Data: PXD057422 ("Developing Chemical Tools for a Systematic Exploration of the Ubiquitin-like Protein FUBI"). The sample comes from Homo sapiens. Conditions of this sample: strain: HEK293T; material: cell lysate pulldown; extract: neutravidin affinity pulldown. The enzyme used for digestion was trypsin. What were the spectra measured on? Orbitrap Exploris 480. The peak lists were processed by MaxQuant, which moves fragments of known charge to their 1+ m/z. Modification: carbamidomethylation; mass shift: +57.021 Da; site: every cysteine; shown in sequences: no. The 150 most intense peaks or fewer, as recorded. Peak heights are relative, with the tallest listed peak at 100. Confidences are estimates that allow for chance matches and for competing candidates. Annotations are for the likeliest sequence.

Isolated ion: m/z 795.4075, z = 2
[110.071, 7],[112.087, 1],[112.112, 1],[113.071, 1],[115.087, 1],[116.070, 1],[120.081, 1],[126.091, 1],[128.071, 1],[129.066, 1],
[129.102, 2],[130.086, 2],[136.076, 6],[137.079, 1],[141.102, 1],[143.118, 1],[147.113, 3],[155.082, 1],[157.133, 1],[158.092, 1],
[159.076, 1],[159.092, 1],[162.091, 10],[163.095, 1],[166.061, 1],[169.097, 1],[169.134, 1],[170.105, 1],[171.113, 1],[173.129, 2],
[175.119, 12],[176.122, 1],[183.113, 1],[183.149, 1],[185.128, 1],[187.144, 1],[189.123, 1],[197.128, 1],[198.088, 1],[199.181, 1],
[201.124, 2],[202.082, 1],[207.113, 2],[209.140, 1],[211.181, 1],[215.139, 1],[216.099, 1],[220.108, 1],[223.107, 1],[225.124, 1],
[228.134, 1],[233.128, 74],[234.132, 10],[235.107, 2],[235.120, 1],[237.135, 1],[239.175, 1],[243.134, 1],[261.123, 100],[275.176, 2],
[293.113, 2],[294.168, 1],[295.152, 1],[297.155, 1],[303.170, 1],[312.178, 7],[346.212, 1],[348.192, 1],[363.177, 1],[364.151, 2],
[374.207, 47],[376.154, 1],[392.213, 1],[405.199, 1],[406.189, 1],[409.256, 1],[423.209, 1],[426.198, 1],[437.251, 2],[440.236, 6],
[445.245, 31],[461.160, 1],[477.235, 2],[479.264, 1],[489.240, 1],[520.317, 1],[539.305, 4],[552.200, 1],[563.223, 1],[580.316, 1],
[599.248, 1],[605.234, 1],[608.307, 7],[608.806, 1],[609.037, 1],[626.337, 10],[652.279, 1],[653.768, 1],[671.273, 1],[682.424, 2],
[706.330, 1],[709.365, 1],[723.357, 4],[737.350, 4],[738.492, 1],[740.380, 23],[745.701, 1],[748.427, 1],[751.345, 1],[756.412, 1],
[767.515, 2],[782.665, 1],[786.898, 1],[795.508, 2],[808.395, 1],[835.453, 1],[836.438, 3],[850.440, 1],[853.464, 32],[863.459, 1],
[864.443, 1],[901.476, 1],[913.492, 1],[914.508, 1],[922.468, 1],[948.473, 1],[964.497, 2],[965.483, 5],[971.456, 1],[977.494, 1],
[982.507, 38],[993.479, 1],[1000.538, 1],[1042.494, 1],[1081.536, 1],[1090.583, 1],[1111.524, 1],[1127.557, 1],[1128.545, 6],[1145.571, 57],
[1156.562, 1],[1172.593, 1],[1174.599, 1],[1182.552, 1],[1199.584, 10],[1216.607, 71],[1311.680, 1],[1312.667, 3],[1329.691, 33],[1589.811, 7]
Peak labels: 110.071 (imm. H), 112.087 (imm. R-NH3), 136.076 (imm. Y), 137.079 (imm. Y isotope), 157.133 (internal IA-CO), 158.092 (y1-NH3), 175.119 (y1), 176.122 (y1 isotope), 185.128 (internal IA), 202.082 (internal NS), 207.113 (internal AY-CO), 215.139 (internal EL-CO), 225.124 (internal EL-H2O), 228.134 (internal LN), 233.128 (a2), 234.132 (a2 isotope), 235.107 (internal AY), 243.134 (internal EL), 261.123 (b2), 293.113 (internal YE), 294.168 (y2-H2O), 295.152 (y2-NH3), 312.178 (y2), 346.212 (a3), 348.192 (internal YIA), 364.151 (internal AYE), 374.207 (b3), 423.209 (y3-NH3), 440.236 (y3), 445.245 (b4), 477.235 (internal IAYE), 539.305 (y4), 580.316 (a5), 608.307 (b5), 626.337 (y5), 723.357 (y6-NH3), 737.350 (b6), 740.380 (y6), 786.898 (p-NH3++), 835.453 (y7-H2O), 836.438 (y7-NH3), 850.440 (b7), 853.464 (y7), 964.497 (y8-H2O), 965.483 (y8-NH3), 982.507 (y8), 1127.557 (y9-H2O), 1128.545 (y9-NH3), 1145.571 (y9), 1199.584 (y10-NH3), 1216.607 (y10), 1311.680 (y11-H2O), 1312.667 (y11-NH3), 1329.691 (y11), 1589.811 (p)
ID: (+26)-AYIAYELNSVQHR
ID confidence: probable, 90%
Runners-up: n/a
Modified residues: an acetaldehyde adduct on the N-terminus
Theoretical neutral mass: 1588.7998 Da
Error: +0.4 ppm
Cleavages seen: 11 of 12
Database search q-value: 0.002
Neutral mass: 1588.800 Da